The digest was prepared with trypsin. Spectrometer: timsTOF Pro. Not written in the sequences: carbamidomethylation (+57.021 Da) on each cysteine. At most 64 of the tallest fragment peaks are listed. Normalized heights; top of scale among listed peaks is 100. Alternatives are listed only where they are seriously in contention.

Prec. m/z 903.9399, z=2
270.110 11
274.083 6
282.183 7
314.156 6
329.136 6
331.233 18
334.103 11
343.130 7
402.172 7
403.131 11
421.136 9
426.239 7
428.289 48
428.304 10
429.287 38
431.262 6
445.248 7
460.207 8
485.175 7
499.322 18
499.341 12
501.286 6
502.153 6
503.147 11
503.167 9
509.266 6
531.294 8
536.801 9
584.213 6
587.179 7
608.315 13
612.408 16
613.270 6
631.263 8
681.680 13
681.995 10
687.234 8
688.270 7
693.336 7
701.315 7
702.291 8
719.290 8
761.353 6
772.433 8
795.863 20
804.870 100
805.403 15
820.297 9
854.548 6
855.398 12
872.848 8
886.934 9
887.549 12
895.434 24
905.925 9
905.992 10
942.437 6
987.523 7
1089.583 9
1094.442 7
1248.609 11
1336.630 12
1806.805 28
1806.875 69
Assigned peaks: 331.233 y3+, 428.289 y4+, 499.322 y5+, 612.408 y6+, 772.433 y7+, 987.523 y9+, 1248.609 y11+, 761.353 y14++, 804.870 y15++, 719.290 b7+, 795.863 y15-H2O++, 895.434 parent-NH3++, 1806.875 parent+, 282.183 LAP internal
Putative peptide: VVSN[Deamidated]ASCTTNCLAPIAK 35%; else VVSN[Deamidated]ASCTTNCLAPLAK 35%; else anything else 30%
Mass alone cannot separate the I and L versions.